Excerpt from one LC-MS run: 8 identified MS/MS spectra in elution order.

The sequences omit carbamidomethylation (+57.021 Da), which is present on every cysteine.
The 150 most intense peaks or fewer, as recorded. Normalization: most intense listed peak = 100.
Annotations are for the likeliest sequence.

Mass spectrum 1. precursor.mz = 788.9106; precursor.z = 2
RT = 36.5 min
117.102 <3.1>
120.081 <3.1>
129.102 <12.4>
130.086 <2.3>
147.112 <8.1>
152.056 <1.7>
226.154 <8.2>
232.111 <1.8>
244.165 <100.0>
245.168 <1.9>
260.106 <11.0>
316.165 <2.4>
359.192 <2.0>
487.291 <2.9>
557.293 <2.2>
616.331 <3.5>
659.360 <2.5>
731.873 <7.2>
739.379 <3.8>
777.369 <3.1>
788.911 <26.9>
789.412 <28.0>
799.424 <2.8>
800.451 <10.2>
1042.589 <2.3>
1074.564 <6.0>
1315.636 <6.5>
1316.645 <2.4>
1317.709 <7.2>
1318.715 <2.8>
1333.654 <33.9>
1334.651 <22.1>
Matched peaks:
mz,ion
244.165,y2
1333.654,b10
789.412,precursor^2+ iso1
788.911,precursor^2+
1334.651,b10 iso1
129.102,y1-H2O
260.106,b2
800.451,y7
226.154,y2-H2O
147.112,y1
1317.709,y10
1315.636,b10-H2O
739.379,y11^2+
616.331,y5
120.081,Imm-F
777.369,b5
487.291,y4
1318.715,y10 iso1
659.360,y10^2+
1316.645,b10-H2O iso1
130.086,y1-NH3
1042.589,y8
359.192,y3
245.168,y2 iso1
232.111,a2
Candidate: VCFQK(gg)ALEKDPK, 99%
Mods: a diglycine remnant of ubiquitin on K5 | Chemical formula: C69H113N19O21S | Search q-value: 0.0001 | Order not fixed by the main ion series: F3-Q4, A6-L7

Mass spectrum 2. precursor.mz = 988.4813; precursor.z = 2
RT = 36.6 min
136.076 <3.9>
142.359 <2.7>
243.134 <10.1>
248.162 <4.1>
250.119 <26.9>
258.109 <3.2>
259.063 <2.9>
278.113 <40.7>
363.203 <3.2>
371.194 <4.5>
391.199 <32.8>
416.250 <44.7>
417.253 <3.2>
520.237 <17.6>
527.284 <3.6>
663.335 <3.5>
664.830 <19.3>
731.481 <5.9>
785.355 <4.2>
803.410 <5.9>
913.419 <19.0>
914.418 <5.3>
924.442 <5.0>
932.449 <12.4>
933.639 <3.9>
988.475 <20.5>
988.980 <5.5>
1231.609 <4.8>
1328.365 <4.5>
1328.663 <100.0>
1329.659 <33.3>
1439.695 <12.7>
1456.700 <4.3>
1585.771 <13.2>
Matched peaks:
mz,ion
1328.663,y11
416.250,y4
278.113,b2
1329.659,y11 iso1
391.199,b3
250.119,a2
988.475,precursor^2+
664.830,y11^2+
520.237,b4
1585.771,y13
1439.695,y12-NH3
932.449,y8
243.134,internal-LE
803.410,y7
988.980,precursor^2+ iso1
1231.609,y10
371.194,internal-LEQ
1456.700,y12
785.355,b7-NH3
248.162,y2
136.076,Imm-Y
527.284,y5-NH3
363.203,a3
417.253,y4 iso1
258.109,internal-EQ
Candidate: NYLEQPGK(gg)ECVQPATK, 99%
Mods: a diglycine remnant of ubiquitin on K8 | Chemical formula: C84H134N24O29S | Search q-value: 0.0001 | Order not fixed by the main ion series: N1-Y2, G7-K8, C10-Q12, P13-A14, T15-K16

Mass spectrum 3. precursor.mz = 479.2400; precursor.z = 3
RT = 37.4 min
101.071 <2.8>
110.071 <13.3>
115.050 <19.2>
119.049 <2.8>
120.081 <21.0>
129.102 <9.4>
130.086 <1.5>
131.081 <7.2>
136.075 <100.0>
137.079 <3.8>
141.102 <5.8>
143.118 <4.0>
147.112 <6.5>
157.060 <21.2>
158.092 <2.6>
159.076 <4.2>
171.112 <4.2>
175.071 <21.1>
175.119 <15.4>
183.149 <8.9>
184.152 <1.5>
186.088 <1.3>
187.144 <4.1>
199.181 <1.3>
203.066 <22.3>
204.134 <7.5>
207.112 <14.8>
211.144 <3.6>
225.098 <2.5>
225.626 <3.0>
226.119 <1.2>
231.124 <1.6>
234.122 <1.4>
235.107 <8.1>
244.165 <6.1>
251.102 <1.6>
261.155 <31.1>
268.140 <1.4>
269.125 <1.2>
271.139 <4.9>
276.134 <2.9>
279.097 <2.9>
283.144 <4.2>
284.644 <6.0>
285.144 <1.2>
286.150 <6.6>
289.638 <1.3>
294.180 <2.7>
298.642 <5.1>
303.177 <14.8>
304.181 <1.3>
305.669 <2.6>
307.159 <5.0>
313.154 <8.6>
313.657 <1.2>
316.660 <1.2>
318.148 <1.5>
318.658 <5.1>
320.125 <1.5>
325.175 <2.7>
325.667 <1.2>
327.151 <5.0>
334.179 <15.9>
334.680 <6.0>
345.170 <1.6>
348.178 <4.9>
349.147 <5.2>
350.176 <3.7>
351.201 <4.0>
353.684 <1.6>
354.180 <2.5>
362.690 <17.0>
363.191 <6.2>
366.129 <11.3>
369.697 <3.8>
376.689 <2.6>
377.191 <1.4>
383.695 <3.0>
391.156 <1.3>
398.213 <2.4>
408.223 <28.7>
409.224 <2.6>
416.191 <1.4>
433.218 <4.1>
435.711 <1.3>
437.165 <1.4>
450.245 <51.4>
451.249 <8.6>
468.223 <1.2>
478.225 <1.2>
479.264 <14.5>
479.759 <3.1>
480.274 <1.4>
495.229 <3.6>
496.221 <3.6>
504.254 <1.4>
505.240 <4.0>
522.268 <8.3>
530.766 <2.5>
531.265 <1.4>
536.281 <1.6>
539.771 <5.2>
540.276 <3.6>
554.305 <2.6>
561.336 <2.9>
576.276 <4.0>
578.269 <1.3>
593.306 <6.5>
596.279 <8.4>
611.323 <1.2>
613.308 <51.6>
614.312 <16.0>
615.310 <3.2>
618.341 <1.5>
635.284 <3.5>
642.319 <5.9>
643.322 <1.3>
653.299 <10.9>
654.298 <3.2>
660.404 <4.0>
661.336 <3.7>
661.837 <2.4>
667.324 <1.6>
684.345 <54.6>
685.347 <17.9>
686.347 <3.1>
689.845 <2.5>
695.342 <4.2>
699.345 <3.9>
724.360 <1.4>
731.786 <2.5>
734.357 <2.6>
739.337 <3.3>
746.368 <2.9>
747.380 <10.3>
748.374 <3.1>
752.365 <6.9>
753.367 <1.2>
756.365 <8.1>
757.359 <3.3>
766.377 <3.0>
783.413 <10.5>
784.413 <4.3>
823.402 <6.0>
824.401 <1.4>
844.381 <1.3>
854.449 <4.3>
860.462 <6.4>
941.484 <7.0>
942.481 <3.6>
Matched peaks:
mz,ion
136.075,Imm-Y
684.345,y5
613.308,y4
450.245,y3
120.081,Imm-F
685.347,y5 iso1
614.312,y4 iso1
175.119,y1
207.112,internal-AY-CO
303.177,y2
110.071,Imm-H
653.299,b5
783.413,y6
451.249,y3 iso1
596.279,y4-NH3
235.107,internal-AY
131.081,internal-SA-CO
941.484,y8
752.365,b6
286.150,y2-NH3
823.402,b7
539.771,y9^2+
298.642,y4-NH3^2+
327.151,b5^2+
307.159,y4^2+
854.449,y7
784.413,y6 iso1
159.076,internal-SA
171.112,internal-AV
433.218,y3-NH3
143.118,internal-AV-CO
137.079,Imm-Y iso1
540.276,y9^2+ iso1
942.481,y8 iso1
495.229,b3
635.284,b5-H2O
654.298,b5 iso1
615.310,y4 iso2
686.347,y5 iso2
225.626,y3^2+
383.695,y6-NH3^2+
276.134,internal-FQ
101.071,Imm-Q
158.092,y1-NH3
734.357,b6-H2O
376.689,b6^2+
225.098,internal-HS
530.766,y9-H2O^2+
667.324,y5-NH3
318.148,b5-H2O^2+
824.401,b7 iso1
377.191,b6^2+ iso1
531.265,y9-H2O^2+ iso1
304.181,y2 iso1
753.367,b6 iso1
Candidate: DK(gg)HSAVAYFQR, 99%
Mods: a diglycine remnant of ubiquitin on K2 | Chemical formula: C63H94N20O19 | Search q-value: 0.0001 | Order not fixed by the main ion series: D1-K2

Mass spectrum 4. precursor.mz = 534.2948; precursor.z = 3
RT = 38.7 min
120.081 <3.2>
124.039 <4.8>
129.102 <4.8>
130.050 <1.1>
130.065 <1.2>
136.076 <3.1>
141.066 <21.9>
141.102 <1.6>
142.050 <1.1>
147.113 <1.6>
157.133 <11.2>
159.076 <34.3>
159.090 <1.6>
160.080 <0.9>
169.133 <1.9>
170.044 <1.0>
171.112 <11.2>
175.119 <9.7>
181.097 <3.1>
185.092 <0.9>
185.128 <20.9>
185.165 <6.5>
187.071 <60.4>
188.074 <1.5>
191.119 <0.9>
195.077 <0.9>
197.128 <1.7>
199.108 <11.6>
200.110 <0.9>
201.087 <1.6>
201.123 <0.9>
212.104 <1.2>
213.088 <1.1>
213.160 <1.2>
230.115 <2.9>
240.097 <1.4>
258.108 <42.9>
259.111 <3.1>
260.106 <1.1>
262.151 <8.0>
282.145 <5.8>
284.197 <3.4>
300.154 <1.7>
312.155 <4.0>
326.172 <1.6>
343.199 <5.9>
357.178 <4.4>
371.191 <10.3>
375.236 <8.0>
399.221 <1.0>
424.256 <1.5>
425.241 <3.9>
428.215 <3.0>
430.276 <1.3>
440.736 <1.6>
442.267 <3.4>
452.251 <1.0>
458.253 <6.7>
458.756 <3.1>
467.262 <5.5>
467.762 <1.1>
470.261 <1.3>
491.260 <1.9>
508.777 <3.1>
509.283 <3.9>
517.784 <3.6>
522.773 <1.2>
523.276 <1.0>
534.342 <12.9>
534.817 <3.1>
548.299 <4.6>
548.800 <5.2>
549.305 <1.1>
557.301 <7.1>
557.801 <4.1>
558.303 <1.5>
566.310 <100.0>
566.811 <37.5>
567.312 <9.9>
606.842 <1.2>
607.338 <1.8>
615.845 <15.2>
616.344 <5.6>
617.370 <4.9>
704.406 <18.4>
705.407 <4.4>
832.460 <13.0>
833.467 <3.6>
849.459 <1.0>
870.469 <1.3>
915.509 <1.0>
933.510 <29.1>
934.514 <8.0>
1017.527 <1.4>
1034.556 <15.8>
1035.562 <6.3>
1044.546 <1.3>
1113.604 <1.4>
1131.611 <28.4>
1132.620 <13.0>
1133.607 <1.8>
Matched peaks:
mz,ion
566.310,y9^2+
187.071,b2
258.108,b3
566.811,y9^2+ iso1
159.076,a2
933.510,y7
1131.611,y9
185.128,internal-AL
704.406,y5
1034.556,y8
615.845,y10^2+
832.460,y6
1132.620,y9 iso1
199.108,internal-PT
171.112,internal-PT-CO
157.133,internal-AL-CO
371.191,b4
567.312,y9^2+ iso2
175.119,y1
262.151,y2
375.236,y3
934.514,y7 iso1
557.301,y9-H2O^2+
458.253,y7-H2O^2+
185.165,internal-LV-CO
1035.562,y8 iso1
343.199,a4
282.145,internal-PTT-H2O
616.344,y10^2+ iso1
467.262,y7^2+
617.370,y4
705.407,y5 iso1
557.801,y9-H2O^2+ iso1
517.784,y8^2+
833.467,y6 iso1
442.267,a5
284.197,internal-ALV
181.097,internal-PT-H2O
259.111,b3 iso1
458.756,y7-H2O^2+ iso1
508.777,y8-H2O^2+
428.215,internal-PTTQ
230.115,a3
169.133,internal-VP-CO
607.338,y10-NH3^2+
300.154,internal-PTT
197.128,internal-VP
201.087,internal-EA
188.074,b2 iso1
558.303,y9-H2O^2+ iso2
1113.604,y9-H2O
240.097,b3-H2O
1017.527,y8-NH3
470.261,b5
606.842,y10-H2O^2+
213.160,internal-LV
467.762,y7^2+ iso1
452.251,b5-H2O
915.509,y7-H2O
399.221,internal-VPTT
201.123,internal-LS
200.110,internal-PT iso1
160.080,a2 iso1
Candidate: GEALVPTTQSK(gg)LSR, 99%
Mods: a diglycine remnant of ubiquitin on K11 | Chemical formula: C67H117N21O24 | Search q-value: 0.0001 | Order not fixed by the main ion series: G1-E2

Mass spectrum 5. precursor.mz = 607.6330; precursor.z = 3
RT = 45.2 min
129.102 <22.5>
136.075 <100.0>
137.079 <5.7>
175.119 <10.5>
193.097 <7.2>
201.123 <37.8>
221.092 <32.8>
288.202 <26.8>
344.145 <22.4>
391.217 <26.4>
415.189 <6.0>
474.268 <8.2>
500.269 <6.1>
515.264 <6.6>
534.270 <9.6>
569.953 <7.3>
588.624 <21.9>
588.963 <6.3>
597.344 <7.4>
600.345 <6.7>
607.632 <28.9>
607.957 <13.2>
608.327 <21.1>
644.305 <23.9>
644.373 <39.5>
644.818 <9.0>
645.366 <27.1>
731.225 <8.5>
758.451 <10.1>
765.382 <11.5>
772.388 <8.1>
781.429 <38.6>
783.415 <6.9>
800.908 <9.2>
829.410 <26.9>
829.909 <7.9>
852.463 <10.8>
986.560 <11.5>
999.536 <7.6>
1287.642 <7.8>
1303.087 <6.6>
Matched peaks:
mz,ion
136.075,Imm-Y
644.373,y6
781.429,y7
221.092,b2
607.632,precursor^3+
829.410,y14^2+
288.202,y2
391.217,y7^2+
644.305,y11^2+
765.382,y12^2+
852.463,y8
175.119,y1
534.270,b4
800.908,y13^2+
474.268,y4
829.909,y14^2+ iso1
1287.642,y11
999.536,y9
193.097,a2
500.269,y9^2+
137.079,Imm-Y iso1
Candidate: YGAK(gg)CQFAHGLGELR, 99%
Mods: a diglycine remnant of ubiquitin on K4 | Chemical formula: C79H121N25O23S | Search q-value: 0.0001 | Order not fixed by the main ion series: C5-Q6, G10-L11, G12-E13

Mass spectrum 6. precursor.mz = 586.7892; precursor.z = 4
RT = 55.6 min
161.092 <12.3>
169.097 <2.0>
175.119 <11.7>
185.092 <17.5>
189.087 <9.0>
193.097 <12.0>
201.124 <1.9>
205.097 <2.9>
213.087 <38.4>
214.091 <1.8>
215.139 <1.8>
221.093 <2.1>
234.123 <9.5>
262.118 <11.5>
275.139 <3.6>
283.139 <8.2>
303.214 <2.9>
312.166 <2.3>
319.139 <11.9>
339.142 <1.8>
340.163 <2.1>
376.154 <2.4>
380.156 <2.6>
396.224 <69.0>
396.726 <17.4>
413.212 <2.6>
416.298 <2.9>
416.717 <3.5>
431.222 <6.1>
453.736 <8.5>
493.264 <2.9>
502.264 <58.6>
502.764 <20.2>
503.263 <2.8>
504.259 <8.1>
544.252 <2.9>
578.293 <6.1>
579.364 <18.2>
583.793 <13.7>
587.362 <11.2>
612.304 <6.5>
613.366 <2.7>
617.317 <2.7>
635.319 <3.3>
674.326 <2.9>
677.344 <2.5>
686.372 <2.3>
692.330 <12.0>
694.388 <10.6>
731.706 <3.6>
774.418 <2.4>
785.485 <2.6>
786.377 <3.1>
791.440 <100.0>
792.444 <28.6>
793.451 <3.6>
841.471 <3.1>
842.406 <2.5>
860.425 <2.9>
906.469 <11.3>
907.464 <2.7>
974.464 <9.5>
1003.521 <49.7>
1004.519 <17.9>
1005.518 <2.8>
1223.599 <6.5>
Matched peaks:
mz,ion
791.440,y6
396.224,y6^2+
502.264,y8^2+
1003.521,y8
213.087,internal-PD
792.444,y6 iso1
502.764,y8^2+ iso1
579.364,y4
1004.519,y8 iso1
185.092,internal-PD-CO
396.726,y6^2+ iso1
583.793,y9^2+
161.092,a2
193.097,internal-GY-CO
692.330,b6
319.139,internal-NFG
175.119,y1
262.118,internal-NF
906.469,y7
694.388,y5
234.123,internal-NF-CO
974.464,b9
189.087,b2
453.736,y7^2+
283.139,internal-PAN
504.259,internal-K(gg)FGG
1223.599,y10
612.304,y10^2+
431.222,b3
578.293,b4
793.451,y6 iso2
635.319,b5
416.298,y3
205.097,internal-FG
303.214,y2
674.326,b6-H2O
860.425,b8
493.264,y8-H2O^2+
1005.518,y8 iso2
503.263,y8^2+ iso2
907.464,y7 iso1
413.212,b3-H2O
842.406,b8-H2O
774.418,y6-NH3
221.093,internal-GY
340.163,internal-GPAN
169.097,internal-PA
214.091,internal-PD iso1
Candidate: TSK(gg)FGGPANFGYPDPDYLKR, 99%
Mods: a diglycine remnant of ubiquitin on K3 | Chemical formula: C107H154N28O32 | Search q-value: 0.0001 | Order not fixed by the main ion series: T1-S2, P7-A8

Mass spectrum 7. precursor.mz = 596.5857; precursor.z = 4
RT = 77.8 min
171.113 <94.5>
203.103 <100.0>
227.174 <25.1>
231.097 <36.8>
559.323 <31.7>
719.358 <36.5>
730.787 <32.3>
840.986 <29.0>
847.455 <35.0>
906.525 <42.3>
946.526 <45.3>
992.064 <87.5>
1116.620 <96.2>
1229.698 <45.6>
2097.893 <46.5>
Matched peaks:
mz,ion
203.103,internal-TE-CO
1116.620,y10
171.113,b2
992.064,y17^2+
1229.698,y11
946.526,y8
906.525,y15^2+
231.097,internal-TE
719.358,y6
847.455,y7
840.986,y14-H2O^2+
Candidate: AVTEGNLQK(gg)VIGIVKDEIQSK, 90%
Mods: a diglycine remnant of ubiquitin on K9 | Chemical formula: C103H179N29O35 | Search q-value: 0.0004 | Order not fixed by the main ion series: A1-V2, T3-E4, G5-N6, L7-V10, G12-I13, D16-K21

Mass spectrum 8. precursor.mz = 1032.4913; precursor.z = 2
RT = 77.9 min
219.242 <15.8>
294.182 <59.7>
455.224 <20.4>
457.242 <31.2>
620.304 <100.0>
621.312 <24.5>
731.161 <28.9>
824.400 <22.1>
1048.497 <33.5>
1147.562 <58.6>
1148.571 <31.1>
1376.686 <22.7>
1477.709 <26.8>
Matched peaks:
mz,ion
620.304,y4
294.182,y2
1147.562,y9
1048.497,y8
457.242,y3
1148.571,y9 iso1
621.312,y4 iso1
455.224,b3-H2O
Candidate: ETK(gg)DTDIVDEAIYYFK, 90%
Mods: a diglycine remnant of ubiquitin on K3 | Chemical formula: C93H138N20O33 | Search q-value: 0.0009 | Order not fixed by the main ion series: E1-I7, D9-I12, F15-K16

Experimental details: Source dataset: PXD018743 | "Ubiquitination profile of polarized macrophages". Taxonomy: Mus musculus. Sample details: material: macrophages; treatment: lipopolysaccharide; extract: K-ε-GG ubiquitin remnant peptide enrichment. Proteins were digested with trypsin. The peptide ions were fragmented by HCD; the mass spectrometer was Q Exactive.